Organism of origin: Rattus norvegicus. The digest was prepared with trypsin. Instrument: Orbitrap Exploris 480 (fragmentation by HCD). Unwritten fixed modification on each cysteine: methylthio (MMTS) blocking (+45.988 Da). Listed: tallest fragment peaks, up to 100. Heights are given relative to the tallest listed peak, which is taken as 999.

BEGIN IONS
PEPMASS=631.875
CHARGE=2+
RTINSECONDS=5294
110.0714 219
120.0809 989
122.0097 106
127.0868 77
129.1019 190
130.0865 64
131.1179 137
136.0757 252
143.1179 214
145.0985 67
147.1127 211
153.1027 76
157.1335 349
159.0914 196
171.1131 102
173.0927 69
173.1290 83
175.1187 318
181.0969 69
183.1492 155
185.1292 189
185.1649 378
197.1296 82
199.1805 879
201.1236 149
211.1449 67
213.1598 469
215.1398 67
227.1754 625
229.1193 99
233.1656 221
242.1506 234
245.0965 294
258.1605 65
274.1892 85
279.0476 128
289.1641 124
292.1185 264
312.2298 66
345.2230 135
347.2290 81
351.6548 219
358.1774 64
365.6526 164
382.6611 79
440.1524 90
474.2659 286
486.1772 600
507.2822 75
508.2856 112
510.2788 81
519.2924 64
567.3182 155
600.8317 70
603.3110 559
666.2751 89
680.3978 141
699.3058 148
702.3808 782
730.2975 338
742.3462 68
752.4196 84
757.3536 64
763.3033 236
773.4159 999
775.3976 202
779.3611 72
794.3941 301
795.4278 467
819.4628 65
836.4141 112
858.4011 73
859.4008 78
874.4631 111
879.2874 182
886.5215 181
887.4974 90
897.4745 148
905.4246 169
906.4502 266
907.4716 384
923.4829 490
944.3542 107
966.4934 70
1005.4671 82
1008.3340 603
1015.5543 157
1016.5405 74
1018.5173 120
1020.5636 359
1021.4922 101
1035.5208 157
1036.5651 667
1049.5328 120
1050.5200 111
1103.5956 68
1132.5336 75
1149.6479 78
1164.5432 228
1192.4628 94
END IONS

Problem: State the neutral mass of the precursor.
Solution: It is 1261.735 Da, since (m/z − 1.00728) × 2 gives that value.

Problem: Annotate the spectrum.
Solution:
| m/z | ion |
|---|---|
| 199.1805 | a2 |
| 1036.5651 | y9 |
| 227.1754 | b2 |
| 923.4829 | y8 |
| 795.4278 | y7 |
| 906.4502 | y8-17 |
| 136.0757 | imm. Y |
| 147.1127 | y1 |
| 129.1019 | y1-18 |
| 567.3182 | y5 |
| 680.3978 | y6 |
| 347.2290 | y3 |
| 510.2788 | y9-17^2 |
| 1149.6479 | y10 |
| 130.0865 | y1-17 |

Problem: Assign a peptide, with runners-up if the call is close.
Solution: {"LLLQDLGYTVK": 0.99}

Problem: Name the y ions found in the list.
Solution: y1, y3, y5, y6, y7, y8, y9 and y10.

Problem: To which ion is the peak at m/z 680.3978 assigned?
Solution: m/z 680.3978 is labelled y6, which refers to the last 6 residues (LGYTVK), charge 1+.

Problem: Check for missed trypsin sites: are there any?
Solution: Missed sites: 0.